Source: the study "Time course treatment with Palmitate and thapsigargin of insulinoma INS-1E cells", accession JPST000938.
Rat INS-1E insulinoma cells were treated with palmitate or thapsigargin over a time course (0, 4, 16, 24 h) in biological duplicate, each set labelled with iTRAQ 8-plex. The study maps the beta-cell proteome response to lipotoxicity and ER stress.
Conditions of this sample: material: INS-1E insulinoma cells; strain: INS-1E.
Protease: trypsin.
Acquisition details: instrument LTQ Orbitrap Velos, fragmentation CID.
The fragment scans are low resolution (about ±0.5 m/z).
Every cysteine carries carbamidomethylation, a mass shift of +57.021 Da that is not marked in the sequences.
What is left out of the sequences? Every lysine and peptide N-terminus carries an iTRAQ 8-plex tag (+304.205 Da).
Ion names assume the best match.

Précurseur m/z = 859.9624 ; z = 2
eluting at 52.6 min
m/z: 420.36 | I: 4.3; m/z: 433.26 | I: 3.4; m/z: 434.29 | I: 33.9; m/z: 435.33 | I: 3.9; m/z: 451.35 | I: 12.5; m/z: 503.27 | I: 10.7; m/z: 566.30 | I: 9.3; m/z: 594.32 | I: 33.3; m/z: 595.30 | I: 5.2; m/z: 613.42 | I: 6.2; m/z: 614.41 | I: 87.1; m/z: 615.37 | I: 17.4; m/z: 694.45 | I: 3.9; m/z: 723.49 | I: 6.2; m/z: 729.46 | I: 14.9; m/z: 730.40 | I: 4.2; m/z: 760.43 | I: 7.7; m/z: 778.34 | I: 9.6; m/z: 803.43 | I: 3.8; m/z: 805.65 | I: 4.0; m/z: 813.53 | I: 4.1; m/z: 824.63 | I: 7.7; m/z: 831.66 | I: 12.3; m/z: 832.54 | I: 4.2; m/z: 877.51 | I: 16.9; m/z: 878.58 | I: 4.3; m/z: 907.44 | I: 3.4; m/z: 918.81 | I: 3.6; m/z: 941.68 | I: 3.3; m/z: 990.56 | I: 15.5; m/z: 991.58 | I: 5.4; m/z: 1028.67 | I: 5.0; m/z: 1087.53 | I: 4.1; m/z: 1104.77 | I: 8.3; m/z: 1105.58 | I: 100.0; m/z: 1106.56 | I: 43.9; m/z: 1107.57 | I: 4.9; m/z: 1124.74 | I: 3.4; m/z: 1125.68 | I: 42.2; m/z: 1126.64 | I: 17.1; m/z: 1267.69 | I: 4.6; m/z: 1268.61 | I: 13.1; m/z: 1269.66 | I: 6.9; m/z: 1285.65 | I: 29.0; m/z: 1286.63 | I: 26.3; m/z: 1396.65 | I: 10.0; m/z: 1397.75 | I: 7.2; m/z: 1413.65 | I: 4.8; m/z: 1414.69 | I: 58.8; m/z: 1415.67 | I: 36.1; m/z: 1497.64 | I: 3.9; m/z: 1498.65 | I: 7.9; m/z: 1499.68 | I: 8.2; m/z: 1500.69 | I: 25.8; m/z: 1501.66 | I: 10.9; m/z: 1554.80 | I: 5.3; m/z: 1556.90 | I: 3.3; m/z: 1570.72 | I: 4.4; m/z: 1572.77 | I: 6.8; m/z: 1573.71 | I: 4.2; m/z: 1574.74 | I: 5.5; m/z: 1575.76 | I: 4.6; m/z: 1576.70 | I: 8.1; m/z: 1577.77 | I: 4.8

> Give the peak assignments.
y1 +K	451.35
y2 +Y	614.41
y3 +D	729.46
y5 +VL	941.68
y6 +S	1028.67
y7 +P	1125.68
y8 +C	1285.65
b1 +E	434.29
b2 +C	594.32
b4 +PS	778.34
b5 +V	877.51
b6 +L	990.56
b7 +D	1105.58
b8 +Y	1268.61
y1-H2O	433.26
y4-H2O	824.63
y8-H2O	1267.69
b4-H2O	760.43
b7-H2O	1087.53
a2	566.30
b1 isotope	435.33
b2 isotope	595.30
y2 isotope	615.37
y3 isotope	730.40
b5 isotope	878.58
b6 isotope	991.58
b7 isotope	1106.56
y7 isotope	1126.64
b8 isotope	1269.66
y8 isotope	1286.63

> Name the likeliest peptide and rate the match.
ECPSVLDYK
Assignment confidence: 99%